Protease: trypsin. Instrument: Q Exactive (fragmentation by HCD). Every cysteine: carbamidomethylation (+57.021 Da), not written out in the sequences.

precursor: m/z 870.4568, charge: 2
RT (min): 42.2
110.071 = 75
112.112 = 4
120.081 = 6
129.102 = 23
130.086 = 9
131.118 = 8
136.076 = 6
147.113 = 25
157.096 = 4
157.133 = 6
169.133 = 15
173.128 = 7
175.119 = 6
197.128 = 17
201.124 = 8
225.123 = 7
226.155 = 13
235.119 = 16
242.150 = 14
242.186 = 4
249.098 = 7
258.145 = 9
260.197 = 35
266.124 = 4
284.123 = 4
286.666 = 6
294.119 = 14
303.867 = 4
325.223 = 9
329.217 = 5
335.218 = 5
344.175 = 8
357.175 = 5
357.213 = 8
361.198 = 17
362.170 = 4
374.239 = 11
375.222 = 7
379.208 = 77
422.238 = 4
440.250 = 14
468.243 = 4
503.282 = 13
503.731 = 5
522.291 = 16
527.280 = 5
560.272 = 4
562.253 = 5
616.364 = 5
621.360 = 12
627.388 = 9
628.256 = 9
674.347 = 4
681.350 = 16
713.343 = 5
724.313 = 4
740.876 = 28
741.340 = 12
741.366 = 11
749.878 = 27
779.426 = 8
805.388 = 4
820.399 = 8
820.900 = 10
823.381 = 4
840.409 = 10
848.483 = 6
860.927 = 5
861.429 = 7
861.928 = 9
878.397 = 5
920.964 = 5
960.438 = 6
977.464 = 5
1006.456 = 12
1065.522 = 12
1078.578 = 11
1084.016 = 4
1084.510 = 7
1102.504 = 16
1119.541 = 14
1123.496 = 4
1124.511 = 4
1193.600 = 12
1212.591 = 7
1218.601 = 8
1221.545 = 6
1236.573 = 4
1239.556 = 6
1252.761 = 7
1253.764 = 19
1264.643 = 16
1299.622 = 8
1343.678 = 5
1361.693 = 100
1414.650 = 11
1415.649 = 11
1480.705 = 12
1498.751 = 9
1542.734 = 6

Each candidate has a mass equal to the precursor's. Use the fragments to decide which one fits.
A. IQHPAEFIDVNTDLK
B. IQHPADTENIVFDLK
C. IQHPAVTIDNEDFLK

B; IQHPADTENIVFDLK.

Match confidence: 0.90
What each peak is:
  110.071 imm. H
  120.081 imm. F
  129.102 y1-H2O
  130.086 y1-NH3
  147.113 y1
  225.123 b2-NH3
  235.119 HP internal
  242.150 b2
  242.186 y2-H2O
  260.197 y2
  266.124 QH internal
  284.123 PAD internal
  357.175 ENI internal
  357.213 y3-H2O
  361.198 b3-H2O
  362.170 VFD internal
  375.222 y3
  379.208 b3
  503.731 b9^2+
  522.291 y4
  560.272 b10^2+
  621.360 y5
  628.256 PADTEN internal
  681.350 y12^2+
  740.876 y13-H2O^2+
  741.366 y13-NH3^2+
  749.878 y13^2+
  805.388 y14-NH3^2+
  848.483 y7
  1006.456 b9
  1078.578 y9
  1119.541 b10
  1193.600 y10
  1218.601 b11
  1264.643 y11
  1343.678 y12-H2O
  1361.693 y12
  1480.705 b13
  1498.751 y13